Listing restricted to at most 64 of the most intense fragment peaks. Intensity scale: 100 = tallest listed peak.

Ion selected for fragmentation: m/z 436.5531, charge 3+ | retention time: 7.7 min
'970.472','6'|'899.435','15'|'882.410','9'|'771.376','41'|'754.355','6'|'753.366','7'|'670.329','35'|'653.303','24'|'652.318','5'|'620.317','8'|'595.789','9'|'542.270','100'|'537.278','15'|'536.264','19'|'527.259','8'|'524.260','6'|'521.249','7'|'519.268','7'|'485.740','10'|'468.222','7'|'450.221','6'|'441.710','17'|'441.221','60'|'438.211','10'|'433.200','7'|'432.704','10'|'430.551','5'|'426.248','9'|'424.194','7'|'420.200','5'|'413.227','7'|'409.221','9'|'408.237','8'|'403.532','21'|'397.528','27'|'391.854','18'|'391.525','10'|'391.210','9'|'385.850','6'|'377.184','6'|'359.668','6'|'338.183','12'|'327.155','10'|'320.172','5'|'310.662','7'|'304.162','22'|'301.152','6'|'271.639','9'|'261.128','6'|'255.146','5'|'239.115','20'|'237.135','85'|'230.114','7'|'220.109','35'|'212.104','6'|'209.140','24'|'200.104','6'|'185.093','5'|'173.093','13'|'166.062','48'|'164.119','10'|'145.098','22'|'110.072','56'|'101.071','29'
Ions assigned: 304.162 y2, 441.221 y3, 542.270 y4, 271.639 y4++, 670.329 y5, 771.376 y6, 899.435 y7, 450.221 y7++, 970.472 y8, 485.740 y8++, 536.264 y9++, 403.532 y10+++, 237.135 b2, 338.183 b3, 409.221 b4, 537.278 b5, 424.194 y3-NH3, 524.260 y4-H2O, 652.318 y5-H2O, 653.303 y5-NH3, 327.155 y5-NH3++, 753.366 y6-H2O, 754.355 y6-NH3, 377.184 y6-H2O++, 882.410 y7-NH3, 441.710 y7-NH3++, 527.259 y9-H2O++, 595.789 y10-H2O++, 320.172 b3-H2O, 391.210 b4-H2O, 519.268 b5-H2O, 620.317 b6-H2O, 310.662 b6-H2O++, 209.140 a2, 430.551 p-H2O+++, 145.098 internal TA-CO, 173.093 internal TA, 200.104 internal AQ, 212.104 internal QT-H2O, 230.114 internal QT, 239.115 internal HT, 301.152 internal TAQ, 438.211 internal HTAQ, 468.222 internal TQTH, 101.071 imm Q, 110.072 imm H
Likeliest peptide: VHTAQTQTHRE (near certain)
Calculated monoisotopic mass: 1306.6378 Da; Order not shown by the fragments: R10-E11

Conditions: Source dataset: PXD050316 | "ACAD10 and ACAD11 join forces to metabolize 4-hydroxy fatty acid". The biological material was derived from Homo sapiens. Sample conditions: material: cell lysate affinity pull-down; extract: anti-HA pull-down. Proteolytic enzyme: Glu-C. These are HCD spectra acquired on Orbitrap Fusion Lumos.